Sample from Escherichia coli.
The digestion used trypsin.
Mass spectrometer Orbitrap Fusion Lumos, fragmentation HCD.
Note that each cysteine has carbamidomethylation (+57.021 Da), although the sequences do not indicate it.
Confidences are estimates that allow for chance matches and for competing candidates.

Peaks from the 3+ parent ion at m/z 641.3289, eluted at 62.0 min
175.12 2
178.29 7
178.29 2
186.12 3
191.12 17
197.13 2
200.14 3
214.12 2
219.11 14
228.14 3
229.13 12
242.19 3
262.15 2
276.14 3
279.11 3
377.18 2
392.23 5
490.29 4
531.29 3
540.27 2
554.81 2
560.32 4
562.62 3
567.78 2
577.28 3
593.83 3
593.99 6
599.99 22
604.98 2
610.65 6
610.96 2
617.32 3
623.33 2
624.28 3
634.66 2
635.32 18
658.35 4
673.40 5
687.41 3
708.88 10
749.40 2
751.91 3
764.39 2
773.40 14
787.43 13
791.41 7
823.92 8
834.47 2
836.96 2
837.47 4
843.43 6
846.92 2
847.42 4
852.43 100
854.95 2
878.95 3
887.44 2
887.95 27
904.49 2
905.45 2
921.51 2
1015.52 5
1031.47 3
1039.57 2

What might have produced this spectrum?
FAGTETERLEDLNSLAR
Posterior probability: 0.99

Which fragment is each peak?
- y1, 175.12
- a2, 191.12
- int LN-CO, 200.14
- b2, 219.11
- int LN, 228.14
- y2-NH3, 229.13
- b3, 276.14
- b4, 377.18
- y5, 560.32
- b10++, 567.78
- y10++, 593.83
- parent-H2O+++, 635.32
- y11++, 658.35
- y6, 673.40
- y12++, 708.88
- y13-H2O++, 764.39
- y13++, 773.40
- y14++, 823.92
- y15-H2O++, 843.43
- y15++, 852.43
- y16-H2O++, 878.95
- y16++, 887.95

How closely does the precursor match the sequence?
Referenced to the computed m/z of 641.3253, the error is +5.6 ppm.